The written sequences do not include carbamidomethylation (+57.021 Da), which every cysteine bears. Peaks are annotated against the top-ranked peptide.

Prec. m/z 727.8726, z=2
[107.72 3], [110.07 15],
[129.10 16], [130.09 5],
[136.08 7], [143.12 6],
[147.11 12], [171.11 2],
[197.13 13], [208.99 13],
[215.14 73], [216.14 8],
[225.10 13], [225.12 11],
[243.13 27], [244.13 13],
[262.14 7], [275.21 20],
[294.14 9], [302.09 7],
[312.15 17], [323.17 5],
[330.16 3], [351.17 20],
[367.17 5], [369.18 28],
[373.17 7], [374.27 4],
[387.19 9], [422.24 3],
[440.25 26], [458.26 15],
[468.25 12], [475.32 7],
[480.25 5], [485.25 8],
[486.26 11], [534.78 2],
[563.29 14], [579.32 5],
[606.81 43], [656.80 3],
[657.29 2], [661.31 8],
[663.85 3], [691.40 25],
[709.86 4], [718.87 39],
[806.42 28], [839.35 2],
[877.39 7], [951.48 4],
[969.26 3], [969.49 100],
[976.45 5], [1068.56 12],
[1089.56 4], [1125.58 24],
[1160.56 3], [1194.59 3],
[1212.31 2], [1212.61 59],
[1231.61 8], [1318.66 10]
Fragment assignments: {"y1 +K": 147.11, "y2 +K": 275.21, "y3 +V": 374.27, "y4 +T": 475.32, "y6 +SE": 691.40, "y7 +D": 806.42, "y8 +Y": 969.49, "y8(2+)": 485.25, "y9 +V": 1068.56, "y9(2+)": 534.78, "y10 +G": 1125.58, "y10(2+)": 563.29, "y11 +S": 1212.61, "y11(2+)": 606.81, "b2 +EL": 243.13, "b3 +S": 330.16, "b4 +G": 387.19, "b5 +V": 486.26, "y1-H2O": 129.10, "y1-NH3": 130.09, "y8-H2O": 951.48, "y11-H2O": 1194.59, "b2-H2O": 225.12, "b3-H2O": 312.15, "b4-H2O": 369.18, "b5-H2O": 468.25, "a2": 215.14, "a5": 458.26, "parent-H2O(2+)": 718.87, "internal-SGV": 244.13, "imm. Y": 136.08}
Top hit: ELSGVYDSETVKK
Certainty: 99%
Modifications: none; Molecular formula: C63H103N15O24; Theoretical neutral mass: 1453.7300 Da; Explained intensity: 73%; Bond coverage: 10 of 12
Likely co-fragmented peptide: HSAALVTDGGGIDDK, 2+, precursor 728.35. Ions: b2 225.10, y2 262.14, b4 367.17, b5 480.25, b6 579.32, y9 877.39, y13 1231.61

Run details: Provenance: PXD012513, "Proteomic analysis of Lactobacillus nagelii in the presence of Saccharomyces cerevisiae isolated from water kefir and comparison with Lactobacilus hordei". The sample: organism: Liquorilactobacillus hordei; strain: TMW 1.1822; material: whole culture cells; treatment: none (single culture); time: 10 hour; medium: water kefir medium. The proteins were cleaved with trypsin. Instrument: Q Exactive HF; fragmentation: HCD.